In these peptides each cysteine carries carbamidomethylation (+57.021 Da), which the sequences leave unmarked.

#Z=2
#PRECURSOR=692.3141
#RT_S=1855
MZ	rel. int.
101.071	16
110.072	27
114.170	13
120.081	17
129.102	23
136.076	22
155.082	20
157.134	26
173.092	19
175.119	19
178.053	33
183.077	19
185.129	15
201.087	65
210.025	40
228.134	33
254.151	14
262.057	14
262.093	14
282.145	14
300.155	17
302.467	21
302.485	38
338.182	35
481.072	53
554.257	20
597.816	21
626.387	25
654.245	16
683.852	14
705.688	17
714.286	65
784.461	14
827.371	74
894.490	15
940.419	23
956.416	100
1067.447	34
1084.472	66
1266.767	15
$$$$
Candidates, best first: {"EAVQELCSEYR": "99%"}
Elemental formula: C57H90N16O22S; Intensity explained: 54%; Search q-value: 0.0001; Species: Homo sapiens; Neutral mass: 1382.614 Da
Assigned peaks:
* 956.416 = y(7)
* 827.371 = y(6)
* 1084.472 = y(8)
* 714.286 = y(5)
* 201.087 = b(2)
* 338.182 = y(2)
* 1067.447 = y(8)-NH3
* 228.134 = int(VQ)
* 136.076 = immonium Y
* 554.257 = y(4)
* 175.119 = y(1)
* 183.077 = b(2)-H2O
* 173.092 = a(2)
* 300.155 = b(3)
* 101.071 = immonium Q
* 282.145 = b(3)-H2O

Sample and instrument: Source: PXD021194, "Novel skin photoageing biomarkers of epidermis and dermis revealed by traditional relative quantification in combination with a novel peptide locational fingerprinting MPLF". organism=Homo sapiens. The protease used was trypsin. Instrument of acquisition: Q Exactive.